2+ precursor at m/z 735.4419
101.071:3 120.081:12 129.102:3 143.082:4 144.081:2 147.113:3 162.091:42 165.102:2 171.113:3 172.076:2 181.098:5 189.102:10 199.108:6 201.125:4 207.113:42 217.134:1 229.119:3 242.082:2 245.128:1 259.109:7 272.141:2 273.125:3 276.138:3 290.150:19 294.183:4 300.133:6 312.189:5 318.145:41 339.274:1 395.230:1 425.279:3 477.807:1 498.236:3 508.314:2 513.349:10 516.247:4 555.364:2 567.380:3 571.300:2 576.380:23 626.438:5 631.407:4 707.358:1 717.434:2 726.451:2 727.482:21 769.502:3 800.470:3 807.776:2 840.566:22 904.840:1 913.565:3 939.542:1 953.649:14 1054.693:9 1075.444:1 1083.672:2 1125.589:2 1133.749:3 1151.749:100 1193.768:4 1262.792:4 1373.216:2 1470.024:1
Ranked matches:
  [Carbamyl]-FQPTLLTLPRIK [firm]
PTMs: carbamylation on the N-terminus | Theoretical neutral mass: 1468.8766 Da | Mass error: -5.0 ppm | Share of listed intensity explained: 52% | Bond coverage: 8 of 11 | Protein: Plasma protease C1 inhibitor (SERPING1, P05155) | Position in protein: 391-402 | Measured neutral mass: 1468.869 Da | Order not fixed by the main ion series: F1-Q2, P9-I11
Identified fragments: 101.07 immonium Q, 120.08 immonium F, 129.10 y1-H2O, 147.11 y1, 171.11 int. PT-CO, 181.10 int. PT-H2O, 199.11 int. PT, 294.18 int. PTL-H2O, 312.19 int. PTL, 425.28 int. PTLL, 513.35 y4, 567.38 y10-H2O^2, 576.38 y10^2, 626.44 y5, 631.41 y11-H2O^2, 727.48 y6, 840.57 y7, 953.65 y8, 1054.69 y9, 1133.75 y10-H2O, 1151.75 y10, 1262.79 y11-NH3

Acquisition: Sample source (organism): Homo sapiens. Proteins were proteolysed with trypsin. Dissociation method: HCD.